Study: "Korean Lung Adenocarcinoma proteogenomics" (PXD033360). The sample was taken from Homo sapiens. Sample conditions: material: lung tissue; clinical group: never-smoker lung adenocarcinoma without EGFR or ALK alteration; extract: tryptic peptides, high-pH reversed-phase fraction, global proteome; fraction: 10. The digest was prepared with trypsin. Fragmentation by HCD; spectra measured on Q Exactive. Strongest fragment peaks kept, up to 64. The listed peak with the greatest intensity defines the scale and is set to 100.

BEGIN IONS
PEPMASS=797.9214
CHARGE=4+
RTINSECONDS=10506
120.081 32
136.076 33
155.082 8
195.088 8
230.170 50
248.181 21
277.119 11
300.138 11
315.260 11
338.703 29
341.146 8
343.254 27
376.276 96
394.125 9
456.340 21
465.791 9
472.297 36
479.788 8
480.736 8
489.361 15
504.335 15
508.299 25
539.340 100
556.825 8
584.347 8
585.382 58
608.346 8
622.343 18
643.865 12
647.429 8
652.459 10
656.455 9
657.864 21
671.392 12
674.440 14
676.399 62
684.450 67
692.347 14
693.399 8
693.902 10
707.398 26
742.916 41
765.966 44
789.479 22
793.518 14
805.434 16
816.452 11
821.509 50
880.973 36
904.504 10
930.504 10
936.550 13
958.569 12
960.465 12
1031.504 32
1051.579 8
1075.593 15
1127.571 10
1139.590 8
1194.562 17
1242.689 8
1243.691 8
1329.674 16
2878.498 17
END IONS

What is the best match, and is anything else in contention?
[TMT6plex]-LELVHHGPMAVAFEVYDDFLHYK[TMT6plex] [99%]

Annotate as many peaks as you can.
mz,ion
376.276,y1
539.340,y2
676.399,y3
338.703,y3 2+
789.479,y4
936.550,y5
1051.579,y6
1329.674,y8
343.254,b1
472.297,b2
585.382,b3
684.450,b4
821.509,b5
958.569,b6
479.788,b6 2+
508.299,b7 2+
556.825,b8 2+
1243.691,b9
622.343,b9 2+
657.864,b10 2+
707.398,b11 2+
742.916,b12 2+
816.452,b13 2+
880.973,b14 2+
930.504,b15 2+
315.260,a1
656.455,a4
793.518,a5
155.082,GP internal
195.088,HG internal
277.119,FE internal
300.138,PMA internal
394.125,YDD internal
120.081,imm F
136.076,imm Y
230.170,whole tag

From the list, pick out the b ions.
b1, b2, b3, b4, b5, b6, b7, b8, b9, b10, b11, b12, b13, b14 and b15.